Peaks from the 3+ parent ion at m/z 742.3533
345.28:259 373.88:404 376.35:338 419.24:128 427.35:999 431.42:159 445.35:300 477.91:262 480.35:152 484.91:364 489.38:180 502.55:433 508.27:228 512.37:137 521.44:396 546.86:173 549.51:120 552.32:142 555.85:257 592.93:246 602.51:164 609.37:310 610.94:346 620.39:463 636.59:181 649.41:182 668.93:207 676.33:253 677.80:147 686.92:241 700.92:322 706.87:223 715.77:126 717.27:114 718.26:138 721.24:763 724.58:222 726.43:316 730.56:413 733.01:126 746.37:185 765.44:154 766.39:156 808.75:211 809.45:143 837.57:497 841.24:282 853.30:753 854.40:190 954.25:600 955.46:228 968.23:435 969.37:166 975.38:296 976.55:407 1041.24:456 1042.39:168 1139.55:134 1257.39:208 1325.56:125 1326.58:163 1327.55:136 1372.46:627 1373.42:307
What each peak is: 376.35 (y1), 853.30 (y5), 427.35 (y5++), 968.23 (y6), 549.51 (y7++), 592.93 (y8++), 636.59 (y9++), 726.43 (b4), 841.24 (b5), 954.25 (b6), 1041.24 (b7), 521.44 (b7++), 1257.39 (b9), 1372.46 (b10), 686.92 (b10++), 512.37 (b7-H2O++), 555.85 (b8-H2O++), 620.39 (b9-H2O++), 677.80 (b10-H2O++), 854.40 (y5 M+1), 969.37 (y6 M+1), 1042.39 (b7 M+1), 1373.42 (b10 M+1)
Sequence: [+229.1629]-EGFYDLSSEDP[+15.9949]FGC[+57.0215]K[+229.1629] (prob. 50%)
Measured neutral mass: 2224.038 Da

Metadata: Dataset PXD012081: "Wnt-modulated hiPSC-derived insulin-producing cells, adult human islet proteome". The sample comes from Homo sapiens. The sample: run type: fraction series; material: hiPSC-derived pancreatic endocrine cells and adult pancreatic islets (mixed in TMT pool); extract: basic pH reversed-phase peptide fraction. Cleaved with trypsin. Spectra were acquired by CID fragmentation; the instrument was Orbitrap Fusion. Expect fragment mass errors of up to 0.5 m/z.